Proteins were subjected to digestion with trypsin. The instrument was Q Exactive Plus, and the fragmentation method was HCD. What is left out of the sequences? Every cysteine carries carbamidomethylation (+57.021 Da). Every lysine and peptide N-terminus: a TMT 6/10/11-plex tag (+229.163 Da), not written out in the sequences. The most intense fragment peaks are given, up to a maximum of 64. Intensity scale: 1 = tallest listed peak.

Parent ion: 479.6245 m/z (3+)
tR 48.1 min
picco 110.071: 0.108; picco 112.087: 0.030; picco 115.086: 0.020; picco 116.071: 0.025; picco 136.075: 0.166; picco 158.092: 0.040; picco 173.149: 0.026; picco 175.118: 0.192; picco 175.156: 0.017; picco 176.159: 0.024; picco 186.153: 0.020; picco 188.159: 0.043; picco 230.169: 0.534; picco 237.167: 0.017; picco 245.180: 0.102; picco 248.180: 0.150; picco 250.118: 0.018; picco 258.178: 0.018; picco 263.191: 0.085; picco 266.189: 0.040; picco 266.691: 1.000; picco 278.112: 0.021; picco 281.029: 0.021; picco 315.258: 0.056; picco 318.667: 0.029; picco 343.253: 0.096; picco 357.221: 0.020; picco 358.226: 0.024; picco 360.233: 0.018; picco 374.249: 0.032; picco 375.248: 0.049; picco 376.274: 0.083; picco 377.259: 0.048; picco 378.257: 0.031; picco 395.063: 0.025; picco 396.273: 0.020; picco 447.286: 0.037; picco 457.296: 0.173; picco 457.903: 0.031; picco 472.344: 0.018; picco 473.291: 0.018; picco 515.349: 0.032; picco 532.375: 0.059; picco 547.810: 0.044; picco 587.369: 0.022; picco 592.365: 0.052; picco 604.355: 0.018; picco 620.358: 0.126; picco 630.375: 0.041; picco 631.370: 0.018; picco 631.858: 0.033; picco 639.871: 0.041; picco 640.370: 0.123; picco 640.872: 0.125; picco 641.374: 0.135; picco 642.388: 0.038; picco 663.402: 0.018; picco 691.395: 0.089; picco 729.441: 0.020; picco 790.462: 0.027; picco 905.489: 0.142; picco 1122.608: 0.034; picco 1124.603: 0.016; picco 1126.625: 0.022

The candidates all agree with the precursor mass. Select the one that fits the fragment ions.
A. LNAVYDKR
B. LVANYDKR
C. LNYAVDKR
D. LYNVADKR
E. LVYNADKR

C, that is, LNYAVDKR. Matched b and y ions stand at 8 for A, 7 for B, 10 for C, 8 for D and 7 for E.

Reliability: confident, 99%
Assigned peaks: y1 +R 175.118 | y2 +K 532.375 | y2²⁺ 266.691 | y7²⁺ 547.810 | b1 +L 343.253 | b2 +N 457.296 | b3 +Y 620.358 | b4 +A 691.395 | b5 +V 790.462 | b6 +D 905.489 | y1-NH3 158.092 | y2-NH3 515.349 | y2-NH3²⁺ 258.178 | y3-NH3 630.375 | y4-NH3 729.441 | a1 315.258 | a3 592.365 | a4 663.402 | int(NY-CO) 250.118 | int(NY) 278.112 | int(DK) 473.291 | R-NH3 immonium 112.087 | Y immonium 136.075 | intact tag 230.169